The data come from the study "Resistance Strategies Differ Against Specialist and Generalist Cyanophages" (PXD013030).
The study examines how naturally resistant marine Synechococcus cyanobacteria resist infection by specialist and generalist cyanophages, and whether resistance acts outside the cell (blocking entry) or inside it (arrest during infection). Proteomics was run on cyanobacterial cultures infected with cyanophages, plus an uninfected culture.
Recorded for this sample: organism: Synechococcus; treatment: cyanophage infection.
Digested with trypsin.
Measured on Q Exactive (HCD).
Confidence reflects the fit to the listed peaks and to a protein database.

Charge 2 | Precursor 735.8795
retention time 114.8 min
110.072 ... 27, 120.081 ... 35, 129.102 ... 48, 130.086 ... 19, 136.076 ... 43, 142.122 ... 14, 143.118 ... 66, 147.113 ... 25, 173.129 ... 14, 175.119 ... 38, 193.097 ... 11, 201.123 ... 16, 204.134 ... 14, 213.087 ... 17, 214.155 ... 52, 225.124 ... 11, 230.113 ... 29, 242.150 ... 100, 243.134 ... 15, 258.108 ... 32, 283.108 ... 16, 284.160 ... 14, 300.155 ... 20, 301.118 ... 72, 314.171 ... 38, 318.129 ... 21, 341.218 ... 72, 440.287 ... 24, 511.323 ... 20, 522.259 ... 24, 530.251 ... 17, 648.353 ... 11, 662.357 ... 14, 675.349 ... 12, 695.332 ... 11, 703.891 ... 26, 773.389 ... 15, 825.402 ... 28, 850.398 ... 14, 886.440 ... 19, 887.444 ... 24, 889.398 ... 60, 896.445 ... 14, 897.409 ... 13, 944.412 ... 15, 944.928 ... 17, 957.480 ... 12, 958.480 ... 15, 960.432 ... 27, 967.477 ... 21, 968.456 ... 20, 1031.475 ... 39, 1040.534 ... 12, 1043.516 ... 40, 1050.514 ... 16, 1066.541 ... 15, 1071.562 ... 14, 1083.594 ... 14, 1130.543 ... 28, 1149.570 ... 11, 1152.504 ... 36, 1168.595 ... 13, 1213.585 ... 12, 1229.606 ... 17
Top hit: (+57.02)-LAVVAAPFDHM(+15.99)AR (toss-up, 55%) or anything else (toss-up, 45%)
Measured neutral mass: 1469.744 Da
Annotation: 110.072 = imm. H | 120.081 = imm. F | 143.118 = a1 | 175.119 = y1 | 214.155 = a2 | 242.150 = b2 | 341.218 = b3 | 440.287 = b4 | 511.323 = b5 | 530.251 = y4 | 825.402 = y7-CH4SO | 889.398 = y7 | 960.432 = y8 | 967.477 = y9-CH4SO | 1031.475 = y9 | 1066.541 = y10-CH4SO | 1130.543 = y10 | 1229.606 = y11